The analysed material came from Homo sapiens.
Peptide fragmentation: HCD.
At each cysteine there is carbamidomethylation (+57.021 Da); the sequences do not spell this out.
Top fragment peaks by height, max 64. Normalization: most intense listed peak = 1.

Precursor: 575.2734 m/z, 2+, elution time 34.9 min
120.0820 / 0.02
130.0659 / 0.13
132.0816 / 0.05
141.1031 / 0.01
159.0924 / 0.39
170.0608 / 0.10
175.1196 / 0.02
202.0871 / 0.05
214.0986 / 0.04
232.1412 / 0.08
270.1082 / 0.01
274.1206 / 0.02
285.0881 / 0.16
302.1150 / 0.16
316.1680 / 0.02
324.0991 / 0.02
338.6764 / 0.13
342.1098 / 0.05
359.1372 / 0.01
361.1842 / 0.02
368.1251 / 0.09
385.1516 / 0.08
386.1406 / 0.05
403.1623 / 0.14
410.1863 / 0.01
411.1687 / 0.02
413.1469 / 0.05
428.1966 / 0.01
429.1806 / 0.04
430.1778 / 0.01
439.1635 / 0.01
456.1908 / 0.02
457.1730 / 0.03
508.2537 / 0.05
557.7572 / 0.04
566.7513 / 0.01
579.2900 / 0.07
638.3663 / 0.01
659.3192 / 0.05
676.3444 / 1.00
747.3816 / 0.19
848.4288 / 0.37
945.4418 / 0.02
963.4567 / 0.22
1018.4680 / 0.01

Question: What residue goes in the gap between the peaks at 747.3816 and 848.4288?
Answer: The gap equals 101.0472 and corresponds to threonine (T), which has a residue mass of 101.0477.

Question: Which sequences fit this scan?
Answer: WDTAPAFEGR - firm

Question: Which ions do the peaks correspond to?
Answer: 120.0820 (imm(F)); 159.0924 (imm(W)); 175.1196 (y1); 232.1412 (y2); 274.1206 (a2); 302.1150 (b2); 316.1680 (int. PAF); 338.6764 (y6++); 361.1842 (y3); 385.1516 (b3-H2O); 403.1623 (b3); 456.1908 (b4-H2O); 508.2537 (y4); 579.2900 (y5); 659.3192 (y6-NH3); 676.3444 (y6); 747.3816 (y7); 848.4288 (y8); 945.4418 (y9-H2O); 963.4567 (y9)